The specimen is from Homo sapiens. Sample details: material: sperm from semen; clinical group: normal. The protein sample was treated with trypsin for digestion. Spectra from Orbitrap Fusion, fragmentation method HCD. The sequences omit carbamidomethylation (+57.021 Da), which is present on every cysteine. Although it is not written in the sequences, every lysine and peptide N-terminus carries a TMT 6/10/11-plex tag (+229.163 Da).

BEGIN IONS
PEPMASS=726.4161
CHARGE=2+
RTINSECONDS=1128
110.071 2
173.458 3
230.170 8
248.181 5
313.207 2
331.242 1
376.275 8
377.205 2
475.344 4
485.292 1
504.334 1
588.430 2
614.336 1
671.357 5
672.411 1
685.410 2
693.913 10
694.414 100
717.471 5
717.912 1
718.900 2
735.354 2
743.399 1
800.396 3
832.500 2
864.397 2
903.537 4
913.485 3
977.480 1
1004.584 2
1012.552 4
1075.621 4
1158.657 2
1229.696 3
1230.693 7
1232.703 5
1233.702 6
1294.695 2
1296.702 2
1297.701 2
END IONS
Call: M[Oxidation]ATADEIVK 99%
PTMs: oxidation on M1; Monoisotopic mass: 1450.8107 Da; Bonds covered: 8 of 8; Protein: Triokinase/FMN cyclase (TKFC, Q3LXA3); Neutral mass: 1450.818 Da; Residues whose order the peaks leave open: none
Peak assignments: 376.275 [y1], 475.344 [y2], 588.430 [y3], 717.471 [y4], 832.500 [y5], 903.537 [y6], 1004.584 [y7], 1075.621 [y8], 377.205 [b1], 735.354 [b5], 864.397 [b6], 977.480 [b7], 485.292 [b3-CH4SO], 671.357 [b5-CH4SO], 800.396 [b6-CH4SO], 913.485 [b7-CH4SO], 1012.552 [b8-CH4SO], 694.414 [prec-CH4SO++], 230.170 [cleaved tag]